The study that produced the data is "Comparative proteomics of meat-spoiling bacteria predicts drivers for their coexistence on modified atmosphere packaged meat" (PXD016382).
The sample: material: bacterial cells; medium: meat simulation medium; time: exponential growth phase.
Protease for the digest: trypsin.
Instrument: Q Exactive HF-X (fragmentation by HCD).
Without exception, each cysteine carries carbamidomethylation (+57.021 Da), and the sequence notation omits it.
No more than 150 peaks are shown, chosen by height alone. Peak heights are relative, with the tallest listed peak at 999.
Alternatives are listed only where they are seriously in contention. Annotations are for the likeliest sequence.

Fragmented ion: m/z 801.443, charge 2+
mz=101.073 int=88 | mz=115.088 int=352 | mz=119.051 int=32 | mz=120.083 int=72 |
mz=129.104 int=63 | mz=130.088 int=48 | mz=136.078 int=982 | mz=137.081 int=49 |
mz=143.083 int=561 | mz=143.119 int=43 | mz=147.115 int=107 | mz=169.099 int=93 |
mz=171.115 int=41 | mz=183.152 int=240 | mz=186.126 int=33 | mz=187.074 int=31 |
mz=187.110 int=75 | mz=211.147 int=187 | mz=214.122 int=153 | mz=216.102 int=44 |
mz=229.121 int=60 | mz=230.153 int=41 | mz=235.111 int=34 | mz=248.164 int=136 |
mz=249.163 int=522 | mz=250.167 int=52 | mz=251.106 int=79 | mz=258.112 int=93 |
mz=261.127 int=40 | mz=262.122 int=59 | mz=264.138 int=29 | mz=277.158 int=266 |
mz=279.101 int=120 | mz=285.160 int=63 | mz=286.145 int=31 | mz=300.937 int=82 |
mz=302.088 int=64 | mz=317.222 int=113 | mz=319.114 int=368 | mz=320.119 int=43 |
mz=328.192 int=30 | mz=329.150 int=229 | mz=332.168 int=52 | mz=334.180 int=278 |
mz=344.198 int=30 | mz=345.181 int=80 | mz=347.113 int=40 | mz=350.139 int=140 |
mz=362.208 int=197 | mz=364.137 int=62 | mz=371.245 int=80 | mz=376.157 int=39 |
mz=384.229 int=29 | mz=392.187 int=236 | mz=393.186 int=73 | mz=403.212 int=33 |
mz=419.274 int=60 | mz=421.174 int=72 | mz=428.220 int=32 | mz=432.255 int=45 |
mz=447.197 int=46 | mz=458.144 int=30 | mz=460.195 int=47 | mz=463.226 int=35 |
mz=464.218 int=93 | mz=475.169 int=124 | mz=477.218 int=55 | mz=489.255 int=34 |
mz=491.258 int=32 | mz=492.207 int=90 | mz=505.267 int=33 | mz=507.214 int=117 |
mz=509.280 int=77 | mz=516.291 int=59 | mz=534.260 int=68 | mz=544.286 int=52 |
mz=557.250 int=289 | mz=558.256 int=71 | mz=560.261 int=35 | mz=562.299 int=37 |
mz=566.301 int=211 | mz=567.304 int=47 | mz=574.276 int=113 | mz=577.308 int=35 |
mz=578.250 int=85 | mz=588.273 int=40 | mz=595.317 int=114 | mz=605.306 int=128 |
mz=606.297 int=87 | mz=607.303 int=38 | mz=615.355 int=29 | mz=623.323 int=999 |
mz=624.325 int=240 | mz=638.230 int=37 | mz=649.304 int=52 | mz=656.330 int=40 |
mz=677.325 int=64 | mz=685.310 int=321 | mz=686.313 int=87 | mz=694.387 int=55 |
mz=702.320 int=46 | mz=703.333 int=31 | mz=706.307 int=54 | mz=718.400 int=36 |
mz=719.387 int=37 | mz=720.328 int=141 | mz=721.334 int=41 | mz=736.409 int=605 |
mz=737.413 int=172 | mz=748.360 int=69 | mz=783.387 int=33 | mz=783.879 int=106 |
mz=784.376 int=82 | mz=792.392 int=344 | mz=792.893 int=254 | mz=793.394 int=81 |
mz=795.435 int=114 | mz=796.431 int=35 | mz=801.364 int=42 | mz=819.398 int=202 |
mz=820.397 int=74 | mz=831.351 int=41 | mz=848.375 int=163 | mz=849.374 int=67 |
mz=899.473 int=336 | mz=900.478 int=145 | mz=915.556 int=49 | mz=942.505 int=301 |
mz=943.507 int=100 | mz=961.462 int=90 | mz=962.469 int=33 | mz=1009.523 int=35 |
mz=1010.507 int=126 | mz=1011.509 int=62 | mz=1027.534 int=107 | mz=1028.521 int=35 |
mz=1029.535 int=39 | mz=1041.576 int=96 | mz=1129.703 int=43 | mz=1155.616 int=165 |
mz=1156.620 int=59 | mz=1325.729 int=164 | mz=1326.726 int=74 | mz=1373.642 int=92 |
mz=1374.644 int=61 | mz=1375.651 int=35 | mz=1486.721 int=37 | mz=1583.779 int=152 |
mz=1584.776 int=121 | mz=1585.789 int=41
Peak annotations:
147.12 y1
317.22 y3
432.26 y4
595.32 y5
694.39 y6
795.44 y7
942.51 y8
1041.58 y9
1155.62 y10
1325.73 y12
277.16 b2
334.18 b3
129.10 y1-H2O
130.09 y1-NH3
577.31 y5-H2O
544.29 b5-NH3
249.16 a2
285.16 internal-GLN
286.15 internal-DGI
384.23 internal-GLNV
120.08 immonium F
136.08 immonium Y
137.08 immonium Y isotope
250.17 a2 isotope
796.43 y7 isotope
943.51 y8 isotope
1156.62 y10 isotope
1326.73 y12 isotope
Top hit: YLGLNVFTVYDGIK (confidence 0.99)
Modified residues: none
Calculated mass: 1600.8501 Da
Matched intensity: 24%
Bonds covered: 11 of 13
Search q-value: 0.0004